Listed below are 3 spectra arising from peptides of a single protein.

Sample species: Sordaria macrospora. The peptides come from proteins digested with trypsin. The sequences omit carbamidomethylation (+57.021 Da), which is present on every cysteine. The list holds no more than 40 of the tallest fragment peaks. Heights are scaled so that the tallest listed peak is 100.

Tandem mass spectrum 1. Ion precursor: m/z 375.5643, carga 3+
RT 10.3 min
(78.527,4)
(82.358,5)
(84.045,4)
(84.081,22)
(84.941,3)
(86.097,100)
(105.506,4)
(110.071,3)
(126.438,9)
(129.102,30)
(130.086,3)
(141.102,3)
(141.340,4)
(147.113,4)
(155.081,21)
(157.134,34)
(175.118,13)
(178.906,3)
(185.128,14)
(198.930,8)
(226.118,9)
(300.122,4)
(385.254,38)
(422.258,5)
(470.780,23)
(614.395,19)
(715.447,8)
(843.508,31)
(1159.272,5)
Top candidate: IAPGATTKPLR
Chance of being right: 99%
Alternatives: none found
Annotated peaks:
y1+	175.118
y3+	385.254
y5+	614.395
y6+	715.447
y8+	843.508
y8++	422.258
y9++	470.780
b2+	185.128
a2+	157.134
int(PG)	155.081
int(APG)	226.118
imm. K-NH3	84.081
imm. L/I	86.097

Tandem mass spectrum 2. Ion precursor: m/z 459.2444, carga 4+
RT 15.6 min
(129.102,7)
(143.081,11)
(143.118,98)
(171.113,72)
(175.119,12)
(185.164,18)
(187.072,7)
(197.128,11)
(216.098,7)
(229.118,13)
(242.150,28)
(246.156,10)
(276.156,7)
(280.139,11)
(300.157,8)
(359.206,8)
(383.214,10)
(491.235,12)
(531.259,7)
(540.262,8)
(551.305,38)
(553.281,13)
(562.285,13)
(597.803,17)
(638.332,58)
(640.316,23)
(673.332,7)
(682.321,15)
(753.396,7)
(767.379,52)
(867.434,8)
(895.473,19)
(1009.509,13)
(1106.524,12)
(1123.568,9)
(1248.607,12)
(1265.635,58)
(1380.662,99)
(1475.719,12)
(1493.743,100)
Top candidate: VAAVLDAANNKESPAHAR
Chance of being right: 99%
Alternatives: none found
Annotated peaks:
y1+	175.119
y2+	246.156
y3+	383.214
y5+	551.305
y5++	276.156
y6+	638.332
y7+	767.379
y8+	895.473
y9+	1009.509
y10+	1123.568
y10++	562.285
y11++	597.803
y12+	1265.635
y13+	1380.662
y14+	1493.743
b2+	171.113
b3+	242.150
y10-NH3+	1106.524
y10-H2O++	553.281
y12-NH3+	1248.607
y13-NH3++	682.321
a2+	143.118
int(AA)	143.081
int(DA)	187.072
int(LD)	229.118
int(AHA)	280.139
int(LDA)	300.157

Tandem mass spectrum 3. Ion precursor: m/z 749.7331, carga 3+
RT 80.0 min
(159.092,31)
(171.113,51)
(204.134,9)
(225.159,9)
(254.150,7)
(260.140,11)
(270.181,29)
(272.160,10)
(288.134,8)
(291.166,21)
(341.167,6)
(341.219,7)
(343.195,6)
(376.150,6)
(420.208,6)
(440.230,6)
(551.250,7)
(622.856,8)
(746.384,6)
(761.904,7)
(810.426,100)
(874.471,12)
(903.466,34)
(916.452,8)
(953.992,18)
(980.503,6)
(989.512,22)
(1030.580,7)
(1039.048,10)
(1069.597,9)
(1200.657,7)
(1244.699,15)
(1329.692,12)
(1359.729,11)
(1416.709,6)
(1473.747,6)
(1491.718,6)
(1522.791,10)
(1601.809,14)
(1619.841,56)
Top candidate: AVVATWPYDTIRPLLMESGK
Chance of being right: 99%
Alternatives: none found
Annotated peaks:
y2+	204.134
y3+	291.166
y4+	420.208
y5+	551.250
y8+	874.471
y9+	1030.580
y11+	1244.699
y11++	622.856
y12+	1359.729
y13+	1522.791
y13++	761.904
y14+	1619.841
y14++	810.426
y15++	903.466
y16++	953.992
y17++	989.512
y18++	1039.048
b2+	171.113
b3+	270.181
b4+	341.219
y17-H2O++	980.503
int(VAT-H2O)	254.150
int(TW-CO)	260.140
int(VAT)	272.160
int(TW)	288.134
int(PYD)	376.150
int(PYDTIR)	746.384
imm. W	159.092

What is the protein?
Cupin type-2 domain-containing protein (SMACR_07206, A0A8S8Z9Y3).

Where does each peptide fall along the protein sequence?
AVVATWPYDTIRPLLMESGK (57-76), VAAVLDAANNKESPAHAR (216-233), IAPGATTKPLR (255-265).

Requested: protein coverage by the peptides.
49 of 344 residues (14%).